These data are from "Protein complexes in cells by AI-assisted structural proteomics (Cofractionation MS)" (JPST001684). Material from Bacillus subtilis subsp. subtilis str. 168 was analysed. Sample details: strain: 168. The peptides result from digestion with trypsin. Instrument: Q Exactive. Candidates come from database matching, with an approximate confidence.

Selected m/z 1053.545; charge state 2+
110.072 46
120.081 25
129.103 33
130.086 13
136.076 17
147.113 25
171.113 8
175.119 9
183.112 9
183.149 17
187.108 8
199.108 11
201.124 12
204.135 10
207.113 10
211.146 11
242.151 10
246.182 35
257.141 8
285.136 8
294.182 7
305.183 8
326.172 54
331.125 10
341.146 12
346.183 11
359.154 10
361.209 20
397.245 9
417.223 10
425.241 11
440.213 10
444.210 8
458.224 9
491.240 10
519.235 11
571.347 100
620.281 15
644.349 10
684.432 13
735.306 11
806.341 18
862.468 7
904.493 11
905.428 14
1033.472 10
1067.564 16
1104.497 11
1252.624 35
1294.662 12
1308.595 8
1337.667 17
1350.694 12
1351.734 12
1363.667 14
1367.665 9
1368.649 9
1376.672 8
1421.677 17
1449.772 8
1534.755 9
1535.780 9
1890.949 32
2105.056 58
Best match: AYFHTDAVQAFGLLPIDVK with an M+1 precursor
Match confidence: good, 90%
Theoretical neutral mass: 2104.0993 Da | Species: Bacillus subtilis | Observed mass: 2105.075 Da (M+1 peak)
Annotated peaks: 110.072 imm. H, 120.081 imm. F, 129.103 y1-H2O, 130.086 y1-NH3, 136.076 imm. Y, 147.113 y1, 171.113 AV internal, 183.149 LP-CO internal, 207.113 a2, 211.146 LP internal, 246.182 y2, 257.141 FH-CO internal, 285.136 FH internal, 326.172 PID internal, 361.209 y3, 425.241 PIDV internal, 491.240 a4, 519.235 b4, 571.347 y5, 620.281 b5, 684.432 y6, 735.306 b6, 806.341 b7, 862.468 y16++, 905.428 b8, 1033.472 b9, 1104.497 b10, 1308.595 b12, 1421.677 b13, 1534.755 b14